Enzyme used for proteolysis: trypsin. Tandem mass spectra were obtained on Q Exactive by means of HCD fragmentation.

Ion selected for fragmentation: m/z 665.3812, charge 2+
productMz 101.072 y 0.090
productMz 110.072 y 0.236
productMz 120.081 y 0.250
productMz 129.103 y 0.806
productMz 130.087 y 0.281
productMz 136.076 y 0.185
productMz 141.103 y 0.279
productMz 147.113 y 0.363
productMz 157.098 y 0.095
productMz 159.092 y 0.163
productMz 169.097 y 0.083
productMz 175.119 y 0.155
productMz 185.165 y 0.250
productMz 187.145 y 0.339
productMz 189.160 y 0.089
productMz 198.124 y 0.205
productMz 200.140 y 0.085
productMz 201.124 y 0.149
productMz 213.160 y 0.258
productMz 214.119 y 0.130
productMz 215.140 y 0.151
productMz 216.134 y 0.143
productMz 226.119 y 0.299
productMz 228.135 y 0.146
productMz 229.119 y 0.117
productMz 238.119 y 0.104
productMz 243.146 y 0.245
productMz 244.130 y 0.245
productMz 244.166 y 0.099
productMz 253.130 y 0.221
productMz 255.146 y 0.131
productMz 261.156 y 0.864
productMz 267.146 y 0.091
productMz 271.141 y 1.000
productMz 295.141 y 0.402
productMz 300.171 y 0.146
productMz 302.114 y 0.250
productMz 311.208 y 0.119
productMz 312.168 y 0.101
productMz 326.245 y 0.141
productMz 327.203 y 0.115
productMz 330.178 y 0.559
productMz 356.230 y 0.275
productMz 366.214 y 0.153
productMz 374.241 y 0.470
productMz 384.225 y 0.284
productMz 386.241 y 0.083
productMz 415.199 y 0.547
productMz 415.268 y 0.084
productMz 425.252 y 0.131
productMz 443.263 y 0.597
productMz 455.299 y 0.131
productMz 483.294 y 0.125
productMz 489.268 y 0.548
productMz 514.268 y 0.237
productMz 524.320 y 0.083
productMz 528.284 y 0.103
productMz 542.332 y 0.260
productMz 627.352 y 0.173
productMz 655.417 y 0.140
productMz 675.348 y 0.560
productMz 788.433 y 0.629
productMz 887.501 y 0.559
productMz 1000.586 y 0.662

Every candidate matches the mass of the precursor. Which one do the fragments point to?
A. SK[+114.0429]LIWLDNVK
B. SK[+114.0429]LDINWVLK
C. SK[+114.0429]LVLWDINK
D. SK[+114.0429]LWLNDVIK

C
Per candidate, the matched b and y ions number 5 for A, 5 for B, 12 for C and 5 for D.

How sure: 0.99
Identified fragments: {"147.113": "y1", "261.156": "y2", "374.241": "y3", "489.268": "y4", "675.348": "y5", "788.433": "y6", "887.501": "y7", "1000.586": "y8", "330.178": "b2", "443.263": "b3", "542.332": "b4", "655.417": "b5", "129.103": "y1-18", "130.087": "y1-17", "243.146": "y2-18", "244.130": "y2-17", "356.230": "y3-18", "312.168": "b2-18", "425.252": "b3-18", "524.320": "b4-18", "415.268": "a3", "185.165": "internal LV-28", "200.140": "internal IN-28", "201.124": "internal DI-28", "213.160": "internal LV", "228.135": "internal IN", "229.119": "internal DI", "300.171": "internal LW", "302.114": "internal WD", "326.245": "internal LVL", "415.199": "internal LWD", "455.299": "internal K[+114.0429]LV", "514.268": "internal VLWD", "528.284": "internal LWDI", "159.092": "immonium W"}